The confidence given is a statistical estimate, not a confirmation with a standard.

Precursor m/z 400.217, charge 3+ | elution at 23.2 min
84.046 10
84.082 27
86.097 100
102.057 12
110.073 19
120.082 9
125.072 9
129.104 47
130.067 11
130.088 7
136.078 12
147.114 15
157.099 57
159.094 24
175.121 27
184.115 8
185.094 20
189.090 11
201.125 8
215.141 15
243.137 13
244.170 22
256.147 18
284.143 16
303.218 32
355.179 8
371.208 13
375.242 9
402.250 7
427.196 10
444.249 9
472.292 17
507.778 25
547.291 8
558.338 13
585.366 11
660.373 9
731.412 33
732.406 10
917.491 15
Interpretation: SPPWALEDKR
Confidence in the match: confident, 99%
Mods: none
Formula: C54H83N15O16
Calculated monoisotopic mass: 1197.6142 Da
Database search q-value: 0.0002
Measured neutral mass: 1197.629 Da
Explained peaks:
84.046 10 imm. E-H2O
84.082 27 imm. K-NH3
86.097 100 imm. L/I
102.057 12 imm. E
110.073 19 ?
120.082 9 ?
125.072 9 ?
129.104 47 ?
130.067 11 ?
130.088 7 ?
136.078 12 ?
147.114 15 ?
157.099 57 a2
159.094 24 imm. W
175.121 27 y1
184.115 8 ?
185.094 20 b2
189.090 11 ?
201.125 8 ?
215.141 15 int(LE-CO)
243.137 13 int(LE)
244.170 22 ?
256.147 18 int(PW-CO)
284.143 16 int(PW)
303.218 32 y2
355.179 8 int(PWA)
371.208 13 y9^3
375.242 9 ?
402.250 7 ?
427.196 10 ?
444.249 9 ?
472.292 17 ?
507.778 25 y8^2
547.291 8 y4
558.338 13 ?
585.366 11 ?
660.373 9 y5
731.412 33 y6
732.406 10 ?
917.491 15 y7

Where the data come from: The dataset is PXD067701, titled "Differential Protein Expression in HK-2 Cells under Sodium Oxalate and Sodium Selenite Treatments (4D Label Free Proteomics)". This one is from Homo sapiens. Cleaved with trypsin. Precursors were fragmented using HCD; instrument: Q Exactive.